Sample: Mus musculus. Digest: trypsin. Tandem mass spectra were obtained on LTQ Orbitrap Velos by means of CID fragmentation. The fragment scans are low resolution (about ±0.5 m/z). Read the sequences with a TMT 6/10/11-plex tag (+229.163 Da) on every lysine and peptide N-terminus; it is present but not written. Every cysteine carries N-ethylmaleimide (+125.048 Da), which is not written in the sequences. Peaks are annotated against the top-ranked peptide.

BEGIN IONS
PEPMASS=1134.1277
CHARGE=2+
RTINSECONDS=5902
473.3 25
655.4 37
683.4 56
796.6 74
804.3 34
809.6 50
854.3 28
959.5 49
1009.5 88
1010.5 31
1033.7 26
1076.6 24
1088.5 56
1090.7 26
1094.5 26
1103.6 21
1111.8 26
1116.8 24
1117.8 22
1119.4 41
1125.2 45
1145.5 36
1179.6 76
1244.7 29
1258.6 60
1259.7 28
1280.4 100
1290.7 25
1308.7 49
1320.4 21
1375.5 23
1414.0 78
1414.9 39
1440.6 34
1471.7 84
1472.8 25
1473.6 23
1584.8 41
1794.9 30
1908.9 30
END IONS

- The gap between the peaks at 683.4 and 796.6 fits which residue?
  With a residue mass of 113.1, leucine or isoleucine (L/I) matches the gap of 113.2.

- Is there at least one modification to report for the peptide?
  No, there is none to report.

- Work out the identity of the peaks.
  809.6 y(5); 1009.5 y(7) +SL; 1179.6 y(9) +GI; 1308.7 y(10) +E; 1471.7 y(11) +Y; 1584.8 y(12) +L; 1794.9 y(14) +PL; 1908.9 y(16) +GG; 473.3 b(3) +EGG; 683.4 b(5) +PL; 796.6 b(6) +L; 959.5 b(7) +Y; 1088.5 b(8) +E; 1145.5 b(9) +G; 1258.6 b(10) +I; 1290.7 y(10)-H2O; 1125.2 p-H2O^2; 1010.5 y(7) 13C; 1259.7 b(10) 13C; 1472.8 y(11) 13C

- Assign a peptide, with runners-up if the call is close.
  EGGPLLYEGISLTMNSK
Confidence in the match: 0.99
Next best: none

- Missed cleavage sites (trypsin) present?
  It has none.

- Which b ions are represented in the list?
  b3, b5, b6, b7, b8, b9 and b10.